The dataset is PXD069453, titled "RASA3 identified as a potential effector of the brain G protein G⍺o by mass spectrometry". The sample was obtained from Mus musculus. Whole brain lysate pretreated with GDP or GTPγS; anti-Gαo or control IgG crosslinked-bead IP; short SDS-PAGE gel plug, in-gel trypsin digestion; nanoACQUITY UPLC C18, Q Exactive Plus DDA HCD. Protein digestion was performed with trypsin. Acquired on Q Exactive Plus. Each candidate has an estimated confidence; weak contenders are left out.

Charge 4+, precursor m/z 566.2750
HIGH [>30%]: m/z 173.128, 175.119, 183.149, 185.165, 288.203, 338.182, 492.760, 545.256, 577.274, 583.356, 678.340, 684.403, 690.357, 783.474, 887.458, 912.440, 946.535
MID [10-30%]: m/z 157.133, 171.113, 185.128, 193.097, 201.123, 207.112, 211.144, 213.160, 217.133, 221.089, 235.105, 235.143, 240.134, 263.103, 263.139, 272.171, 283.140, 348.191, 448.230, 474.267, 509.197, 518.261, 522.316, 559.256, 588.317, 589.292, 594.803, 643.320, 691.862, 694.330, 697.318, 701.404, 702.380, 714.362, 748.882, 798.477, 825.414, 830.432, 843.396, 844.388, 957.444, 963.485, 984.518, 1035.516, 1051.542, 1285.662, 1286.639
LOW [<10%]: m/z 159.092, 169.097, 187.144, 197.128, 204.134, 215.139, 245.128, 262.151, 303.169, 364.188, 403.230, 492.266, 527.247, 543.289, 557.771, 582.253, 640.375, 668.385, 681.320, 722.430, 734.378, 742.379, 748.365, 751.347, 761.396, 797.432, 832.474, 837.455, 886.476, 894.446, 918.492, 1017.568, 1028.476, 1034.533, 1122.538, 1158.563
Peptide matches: {"KEATDPRPYEAENAIESWR": 0.90}
PTMs: none; Chemical formula: C98H148N28O34; Precursor mass error: -0.2 ppm; Cleavages seen: 7 of 18; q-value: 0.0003; From protein: F-actin-capping protein subunit alpha-2 (Capza2, P47754); Position in protein: 103-121; Species: Mus musculus; Precursor neutral mass: 2261.071 Da; Residues whose order the peaks leave open: K1-D5, P6-E12, S17-W18
Explained peaks: 175.119 (y1), 448.230 (y3), 577.274 (y4), 690.357 (y5), 761.396 (y6), 545.256 (b5), 694.330 (b12++), 751.347 (b13++), 559.256 (y4-H2O), 240.134 (b2-H2O), 527.247 (b5-H2O), 159.092 (Imm-W)